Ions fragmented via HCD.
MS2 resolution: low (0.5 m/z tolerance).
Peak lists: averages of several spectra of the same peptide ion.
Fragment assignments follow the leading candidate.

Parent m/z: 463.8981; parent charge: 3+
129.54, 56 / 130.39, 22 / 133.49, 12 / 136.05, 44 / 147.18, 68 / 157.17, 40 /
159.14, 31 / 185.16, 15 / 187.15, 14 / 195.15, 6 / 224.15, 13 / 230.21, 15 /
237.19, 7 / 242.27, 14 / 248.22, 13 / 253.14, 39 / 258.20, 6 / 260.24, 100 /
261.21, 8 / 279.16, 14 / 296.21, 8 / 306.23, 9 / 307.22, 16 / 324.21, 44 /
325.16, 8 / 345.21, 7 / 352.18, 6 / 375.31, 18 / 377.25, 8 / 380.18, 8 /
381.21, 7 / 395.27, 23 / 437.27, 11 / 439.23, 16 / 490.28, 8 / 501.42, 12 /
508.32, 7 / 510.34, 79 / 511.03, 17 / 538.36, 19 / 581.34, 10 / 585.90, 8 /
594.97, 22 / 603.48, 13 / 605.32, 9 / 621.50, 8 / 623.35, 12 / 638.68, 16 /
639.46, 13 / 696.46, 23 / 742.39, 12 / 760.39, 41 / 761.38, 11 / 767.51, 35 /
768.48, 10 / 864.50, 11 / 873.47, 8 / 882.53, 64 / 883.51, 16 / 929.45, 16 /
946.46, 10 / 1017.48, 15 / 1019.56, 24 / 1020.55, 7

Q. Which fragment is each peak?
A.
ion	m/z
y2	260.24
y9^2+	510.34
y1	147.18
y8	882.53
imm. Y	136.05
a2	157.17
y7	767.51
imm. W	159.14
y9	1019.56
y6	696.46
y4	538.36
y3	375.31
y8 13C	883.51
b2	185.16
y2-18	242.27
y10^2+	603.48
y5	639.46
b5	623.35
y9-18^2+	501.42
y8-18	864.50
y7 13C	768.48
b5-18	605.32
b4-18	490.28
y9 13C	1020.55

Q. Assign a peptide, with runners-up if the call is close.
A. LAWHDAGTYDLK, 0.99

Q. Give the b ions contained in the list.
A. b2 and b5.

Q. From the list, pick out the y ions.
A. y1, y2, y3, y4, y5, y6, y7, y8, y9 and y10.